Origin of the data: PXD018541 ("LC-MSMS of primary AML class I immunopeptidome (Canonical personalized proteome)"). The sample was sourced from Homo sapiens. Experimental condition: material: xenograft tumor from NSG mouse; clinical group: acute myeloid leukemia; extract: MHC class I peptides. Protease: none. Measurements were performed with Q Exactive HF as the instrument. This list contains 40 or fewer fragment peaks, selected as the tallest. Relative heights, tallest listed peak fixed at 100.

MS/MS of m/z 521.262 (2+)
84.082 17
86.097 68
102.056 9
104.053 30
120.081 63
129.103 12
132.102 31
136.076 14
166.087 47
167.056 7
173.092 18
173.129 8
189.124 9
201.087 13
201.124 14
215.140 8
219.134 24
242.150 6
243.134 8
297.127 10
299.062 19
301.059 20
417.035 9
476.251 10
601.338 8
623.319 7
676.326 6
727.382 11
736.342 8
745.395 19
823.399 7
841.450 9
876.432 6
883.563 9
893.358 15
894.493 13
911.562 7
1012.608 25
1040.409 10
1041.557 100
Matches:
#1 KEIMVGSMF (0.80)
#2 AEFKEAFSL (0.10)
Precursor neutral mass: 1040.509 Da
Interpreted peaks, assuming the first:
imm. L/I: 86.097
imm. F: 120.081
y1: 166.087
imm. M: 104.053
b7: 745.395
imm. K-NH3: 84.082
b7-H2O: 727.382
y2: 297.127
imm. E: 102.056
b5: 601.338
b8: 876.432